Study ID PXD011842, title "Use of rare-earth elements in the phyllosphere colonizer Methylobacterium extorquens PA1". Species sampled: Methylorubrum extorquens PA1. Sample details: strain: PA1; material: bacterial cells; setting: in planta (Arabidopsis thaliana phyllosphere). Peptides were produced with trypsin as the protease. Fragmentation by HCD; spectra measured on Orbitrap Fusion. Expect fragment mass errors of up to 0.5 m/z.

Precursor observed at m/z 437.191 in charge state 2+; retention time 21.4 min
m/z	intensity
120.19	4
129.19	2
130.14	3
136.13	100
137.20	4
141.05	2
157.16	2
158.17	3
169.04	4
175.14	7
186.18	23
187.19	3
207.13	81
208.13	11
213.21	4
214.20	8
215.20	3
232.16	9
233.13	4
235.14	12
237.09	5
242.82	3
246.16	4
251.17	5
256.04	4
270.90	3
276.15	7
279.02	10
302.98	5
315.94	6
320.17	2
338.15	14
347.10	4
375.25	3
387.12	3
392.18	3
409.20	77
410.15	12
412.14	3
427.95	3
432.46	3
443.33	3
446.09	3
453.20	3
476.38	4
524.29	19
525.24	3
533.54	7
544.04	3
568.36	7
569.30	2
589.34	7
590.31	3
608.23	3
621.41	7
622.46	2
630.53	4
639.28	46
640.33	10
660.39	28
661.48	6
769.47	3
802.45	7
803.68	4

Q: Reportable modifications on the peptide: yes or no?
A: No, nothing to report.

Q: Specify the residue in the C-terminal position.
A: The residue is alanine (A).

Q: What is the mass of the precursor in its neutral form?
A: Result 872.367 Da; calc: (m/z − 1.00728) × 2.

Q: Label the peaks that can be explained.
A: y2 +RA at 246.16, y3 +Y at 409.20, y4 +D at 524.29, y5 +D at 639.28, y6 +Y at 802.45, b2 +AY at 235.14, y3-17 at 392.18, a2 at 207.13, imm. Y at 136.13, y3 M+1 at 410.15, y4 M+1 at 525.24, y5 M+1 at 640.33

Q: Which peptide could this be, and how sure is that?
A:
  AYDDYRA [near certain]

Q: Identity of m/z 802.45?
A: At m/z 802.45: y6, corresponding to the last 6 residues (YDDYRA), charge 1+.

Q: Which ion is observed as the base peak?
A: mz=136.13; ion=imm. Y; description=the immonium ion of tyrosine

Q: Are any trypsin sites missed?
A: 1 in total, after R6.